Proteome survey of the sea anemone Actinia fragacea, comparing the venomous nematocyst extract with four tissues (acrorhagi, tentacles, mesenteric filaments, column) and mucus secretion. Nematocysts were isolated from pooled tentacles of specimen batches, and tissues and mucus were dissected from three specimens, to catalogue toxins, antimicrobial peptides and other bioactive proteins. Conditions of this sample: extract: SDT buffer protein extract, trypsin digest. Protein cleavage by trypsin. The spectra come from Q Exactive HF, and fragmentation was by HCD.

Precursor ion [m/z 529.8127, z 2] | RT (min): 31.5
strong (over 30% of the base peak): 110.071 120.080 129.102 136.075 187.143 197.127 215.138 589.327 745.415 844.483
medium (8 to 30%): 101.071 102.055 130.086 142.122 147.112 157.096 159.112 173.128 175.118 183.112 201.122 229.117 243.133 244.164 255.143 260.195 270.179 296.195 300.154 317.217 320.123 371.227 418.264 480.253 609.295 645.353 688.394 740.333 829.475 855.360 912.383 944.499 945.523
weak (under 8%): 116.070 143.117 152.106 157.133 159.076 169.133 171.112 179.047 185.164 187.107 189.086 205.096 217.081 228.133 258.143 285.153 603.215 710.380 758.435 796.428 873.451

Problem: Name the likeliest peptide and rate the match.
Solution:
1. LTVGVGNTGIK: near certain, 99%

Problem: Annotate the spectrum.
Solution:
745.415: y8
844.483: y9
215.138: b2
589.327: y6
187.143: a2
129.102: y1-H2O
197.127: b2-H2O
147.112: y1
201.122: int(TV)
173.128: int(TV-CO)
688.394: y7
945.523: y10
130.086: y1-NH3
260.195: y2
157.096: int(VG)
317.217: y3
296.195: b3-H2O
183.112: int(TV-H2O)
418.264: y4
371.227: b4
143.117: int(GI-CO)
171.112: int(GI)
258.143: y5-NH3++
159.076: int(TG)

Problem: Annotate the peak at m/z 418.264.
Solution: That's y4 at m/z 418.264, in other words the last 4 residues (TGIK), charge 1+.